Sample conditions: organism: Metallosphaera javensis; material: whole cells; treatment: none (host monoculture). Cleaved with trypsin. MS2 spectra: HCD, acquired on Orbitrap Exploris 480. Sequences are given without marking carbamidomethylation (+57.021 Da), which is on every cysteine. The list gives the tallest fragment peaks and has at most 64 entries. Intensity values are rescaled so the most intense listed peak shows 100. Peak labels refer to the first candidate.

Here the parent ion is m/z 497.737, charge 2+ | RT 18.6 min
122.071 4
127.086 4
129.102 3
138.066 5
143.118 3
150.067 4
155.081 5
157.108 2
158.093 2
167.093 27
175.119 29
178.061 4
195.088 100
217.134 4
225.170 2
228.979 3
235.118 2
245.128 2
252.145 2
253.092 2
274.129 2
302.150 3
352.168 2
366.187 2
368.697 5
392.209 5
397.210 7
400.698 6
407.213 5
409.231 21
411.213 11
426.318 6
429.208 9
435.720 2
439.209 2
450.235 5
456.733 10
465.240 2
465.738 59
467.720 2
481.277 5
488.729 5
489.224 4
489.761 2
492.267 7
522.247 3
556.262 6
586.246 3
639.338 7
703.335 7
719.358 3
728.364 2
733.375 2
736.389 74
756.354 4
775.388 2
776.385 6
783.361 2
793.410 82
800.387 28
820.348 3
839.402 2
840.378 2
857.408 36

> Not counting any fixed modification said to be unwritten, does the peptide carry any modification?
Yes (oxidation on M5).

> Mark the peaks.
175.119  y(1)
409.231  y(3)
556.262  y(4)
703.335  y(5)
352.168  y(5)++
800.387  y(6)
400.698  y(6)++
857.408  y(7)
429.208  y(7)++
195.088  b(2)
439.209  b(4)
586.246  b(5)
820.348  b(7)
157.108  y(1)-H2O
158.093  y(1)-NH3
492.267  y(4)-CH4SO
639.338  y(5)-CH4SO
736.389  y(6)-CH4SO
783.361  y(6)-NH3
368.697  y(6)-CH4SO++
793.410  y(7)-CH4SO
840.378  y(7)-NH3
397.210  y(7)-CH4SO++
274.129  b(3)-H2O
522.247  b(5)-CH4SO
756.354  b(7)-CH4SO
167.093  a(2)
411.213  a(4)
465.738  prec-CH4SO++
488.729  prec-H2O++
489.224  prec-NH3++
127.086  internal GP-CO
155.081  internal GP
217.134  internal PF-CO
235.118  internal PH
245.128  internal PF
302.150  internal GPF

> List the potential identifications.
HGPFM[Oxidation]PHR
ID confidence: very high

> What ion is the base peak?
The peak at m/z 195.088 is assigned to b(2), which represents the first 2 residues (HG), charge 1+.